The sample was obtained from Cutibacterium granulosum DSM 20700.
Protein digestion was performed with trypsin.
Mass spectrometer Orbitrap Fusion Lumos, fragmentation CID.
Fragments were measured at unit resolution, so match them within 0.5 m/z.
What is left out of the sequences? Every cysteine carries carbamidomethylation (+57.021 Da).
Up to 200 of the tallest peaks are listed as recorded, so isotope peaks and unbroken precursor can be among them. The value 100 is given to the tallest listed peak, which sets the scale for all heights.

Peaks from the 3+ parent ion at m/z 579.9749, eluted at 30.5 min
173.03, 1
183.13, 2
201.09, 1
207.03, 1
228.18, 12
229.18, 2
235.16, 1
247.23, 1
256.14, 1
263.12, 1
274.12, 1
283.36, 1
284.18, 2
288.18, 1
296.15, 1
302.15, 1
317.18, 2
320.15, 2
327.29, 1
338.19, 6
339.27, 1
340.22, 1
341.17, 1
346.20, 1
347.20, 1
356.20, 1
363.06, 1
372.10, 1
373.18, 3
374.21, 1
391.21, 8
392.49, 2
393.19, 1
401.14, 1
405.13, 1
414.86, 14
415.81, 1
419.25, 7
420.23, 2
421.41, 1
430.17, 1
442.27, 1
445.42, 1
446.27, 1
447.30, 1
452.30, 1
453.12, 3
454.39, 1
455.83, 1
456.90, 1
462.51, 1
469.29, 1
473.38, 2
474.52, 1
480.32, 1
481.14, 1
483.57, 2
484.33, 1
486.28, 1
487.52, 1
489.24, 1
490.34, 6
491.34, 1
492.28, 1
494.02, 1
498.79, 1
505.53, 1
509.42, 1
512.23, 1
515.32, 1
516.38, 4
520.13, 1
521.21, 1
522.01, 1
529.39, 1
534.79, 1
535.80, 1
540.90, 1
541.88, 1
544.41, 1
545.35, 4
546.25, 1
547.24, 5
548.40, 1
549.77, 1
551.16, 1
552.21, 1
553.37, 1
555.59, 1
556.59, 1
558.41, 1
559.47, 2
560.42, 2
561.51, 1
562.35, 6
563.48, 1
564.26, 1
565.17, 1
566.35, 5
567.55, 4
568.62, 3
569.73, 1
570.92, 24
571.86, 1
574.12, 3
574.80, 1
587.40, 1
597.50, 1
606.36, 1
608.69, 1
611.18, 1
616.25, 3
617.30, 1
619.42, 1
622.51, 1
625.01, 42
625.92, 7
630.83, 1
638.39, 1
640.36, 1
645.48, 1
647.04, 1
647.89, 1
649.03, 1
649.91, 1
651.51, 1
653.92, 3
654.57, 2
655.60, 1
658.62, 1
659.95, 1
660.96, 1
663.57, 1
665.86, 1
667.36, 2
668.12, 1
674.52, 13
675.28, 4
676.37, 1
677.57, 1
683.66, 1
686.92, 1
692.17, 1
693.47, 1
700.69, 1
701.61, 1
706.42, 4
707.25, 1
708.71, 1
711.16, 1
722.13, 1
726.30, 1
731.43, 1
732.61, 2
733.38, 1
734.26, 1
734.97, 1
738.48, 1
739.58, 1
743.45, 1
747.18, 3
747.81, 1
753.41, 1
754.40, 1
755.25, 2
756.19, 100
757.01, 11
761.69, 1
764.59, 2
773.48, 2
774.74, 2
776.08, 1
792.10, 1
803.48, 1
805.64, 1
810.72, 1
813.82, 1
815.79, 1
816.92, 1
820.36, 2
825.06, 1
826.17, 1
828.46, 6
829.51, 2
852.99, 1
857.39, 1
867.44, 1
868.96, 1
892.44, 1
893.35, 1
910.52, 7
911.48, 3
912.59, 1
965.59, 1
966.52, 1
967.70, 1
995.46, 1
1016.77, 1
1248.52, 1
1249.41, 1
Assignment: VKYVPADHPWVEAAR
Conf.: 99%
Molecular formula: C81H120N22O21 | Error: +1.7 ppm | Source protein: ATP-dependent 6-phosphofructokinase (pfkA, U1FCF5) | Protein positions: 352-366
Fragment ions: 228.18 [b2], 317.18 [y3], 373.18 [b3-18], 391.21 [b3], 414.86 [y7^2+], 483.57 [y8^2+], 490.34 [b4], 491.34 [b4 13C], 545.35 [y5], 546.25 [y5 13C], 574.12 [p-18^3+], 625.01 [y11^2+], 674.52 [y12^2+], 756.19 [y13^2+], 828.46 [y7], 829.51 [y7 13C], 910.52 [b8], 911.48 [b8 13C]